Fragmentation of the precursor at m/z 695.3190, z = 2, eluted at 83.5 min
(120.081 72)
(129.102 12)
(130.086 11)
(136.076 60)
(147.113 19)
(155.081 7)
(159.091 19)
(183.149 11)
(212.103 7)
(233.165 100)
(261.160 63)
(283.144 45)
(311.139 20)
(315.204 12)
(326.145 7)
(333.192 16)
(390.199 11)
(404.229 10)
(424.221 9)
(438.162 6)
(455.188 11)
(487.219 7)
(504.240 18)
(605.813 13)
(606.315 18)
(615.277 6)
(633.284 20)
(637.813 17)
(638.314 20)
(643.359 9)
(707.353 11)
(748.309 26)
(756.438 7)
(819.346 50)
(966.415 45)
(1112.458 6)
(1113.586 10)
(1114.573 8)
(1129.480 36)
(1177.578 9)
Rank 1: LFYFADENNEK
Reliability: 0.99
Modifications: none; Explained intensity: 74%; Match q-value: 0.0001; Source protein: Translocating chain-associated membrane protein 2 (TRAM2, Q15035); Location: 233-243; Organism: Homo sapiens
Peak labels:
147.113  y1
390.199  y3
504.240  y4
633.284  y5
748.309  y6
819.346  y7
966.415  y8
1129.480  y9
261.160  b2
424.221  b3
129.102  y1-H2O
130.086  y1-NH3
487.219  y4-NH3
615.277  y5-H2O
1112.458  y9-NH3
233.165  a2
283.144  internal FY-CO
311.139  internal FY
120.081  imm(F)
136.076  imm(Y)

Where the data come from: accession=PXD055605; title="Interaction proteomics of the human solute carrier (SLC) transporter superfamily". The analysed material came from Homo sapiens. For digestion, trypsin was used. Mass spectrometer Q Exactive, fragmentation HCD.